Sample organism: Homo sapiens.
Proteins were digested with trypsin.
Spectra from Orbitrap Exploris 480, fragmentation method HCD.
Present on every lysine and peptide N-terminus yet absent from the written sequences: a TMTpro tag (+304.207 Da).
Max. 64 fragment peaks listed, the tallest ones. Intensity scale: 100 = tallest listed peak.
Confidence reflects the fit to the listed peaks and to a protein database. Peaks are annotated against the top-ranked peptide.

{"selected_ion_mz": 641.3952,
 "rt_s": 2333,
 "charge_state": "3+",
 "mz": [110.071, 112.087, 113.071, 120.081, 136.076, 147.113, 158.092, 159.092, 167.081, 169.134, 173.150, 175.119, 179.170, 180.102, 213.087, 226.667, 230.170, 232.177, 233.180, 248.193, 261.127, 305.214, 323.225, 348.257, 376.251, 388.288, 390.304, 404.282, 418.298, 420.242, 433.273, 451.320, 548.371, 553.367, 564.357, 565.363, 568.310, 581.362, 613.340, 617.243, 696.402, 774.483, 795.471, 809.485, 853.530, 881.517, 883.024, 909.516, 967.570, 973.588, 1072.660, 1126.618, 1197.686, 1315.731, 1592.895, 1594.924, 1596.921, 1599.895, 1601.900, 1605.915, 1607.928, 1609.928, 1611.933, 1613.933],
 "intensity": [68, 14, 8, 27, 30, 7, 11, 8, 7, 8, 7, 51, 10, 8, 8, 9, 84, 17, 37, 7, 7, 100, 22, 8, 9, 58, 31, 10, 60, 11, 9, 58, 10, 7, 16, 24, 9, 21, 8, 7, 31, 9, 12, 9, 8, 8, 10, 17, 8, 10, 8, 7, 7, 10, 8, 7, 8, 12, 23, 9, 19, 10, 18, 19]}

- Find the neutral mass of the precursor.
  That works out to 1921.164 Da: (m/z − 1.00728) × 3.

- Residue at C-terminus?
  Lysine, written K.

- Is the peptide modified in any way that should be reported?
  No, none to report.

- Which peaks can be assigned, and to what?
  {"y1 +K": 451.320, "y2 +N": 565.363, "y3 +M": 696.402, "y4 +V": 795.471, "y5 +N": 909.516, "b1 +I": 418.298, "b2 +Y": 581.362, "b4²⁺ +KN": 564.357, "a1": 390.304, "a2": 553.367, "internal YKNV": 809.485, "immonium Y": 136.076, "tag ion": 305.214}

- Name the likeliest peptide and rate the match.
  IYKNVMNK (confidence 0.99)